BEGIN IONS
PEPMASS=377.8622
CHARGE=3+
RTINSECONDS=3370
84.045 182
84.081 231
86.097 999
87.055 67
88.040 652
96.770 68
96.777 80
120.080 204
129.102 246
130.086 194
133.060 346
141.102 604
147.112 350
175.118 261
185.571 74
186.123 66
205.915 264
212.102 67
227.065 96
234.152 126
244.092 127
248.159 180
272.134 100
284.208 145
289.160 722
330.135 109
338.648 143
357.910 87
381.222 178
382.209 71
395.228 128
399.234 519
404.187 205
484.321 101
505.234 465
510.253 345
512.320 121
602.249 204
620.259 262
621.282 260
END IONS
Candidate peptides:
1. [+57.0215]-KVNIDTDNR [70%]
2. K[+57.0215]VNIDTDNR [15%]
These differ only in where the modification sits.
Observed mass: 1130.565 Da
Peak assignments under the best match: 84.08: K-NH3 immonium | 86.10: L/I immonium | 87.06: N immonium | 88.04: D immonium | 175.12: y1 | 186.12: b1 | 272.13: y2-NH3 | 289.16: y2 | 381.22: b3-H2O | 382.21: b3-NH3 | 399.23: b3 | 404.19: y3 | 484.32: a4 | 505.23: y4 | 512.32: b4 | 602.25: y5-H2O | 620.26: y5

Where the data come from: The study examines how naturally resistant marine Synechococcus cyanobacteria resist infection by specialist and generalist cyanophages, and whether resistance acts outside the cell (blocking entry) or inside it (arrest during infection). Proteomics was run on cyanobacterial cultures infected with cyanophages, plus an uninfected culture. The sample: organism: Synechococcus; treatment: cyanophage infection. Digestion of the proteins employed trypsin. Fragmentation was carried out by HCD, with Q Exactive as the instrument.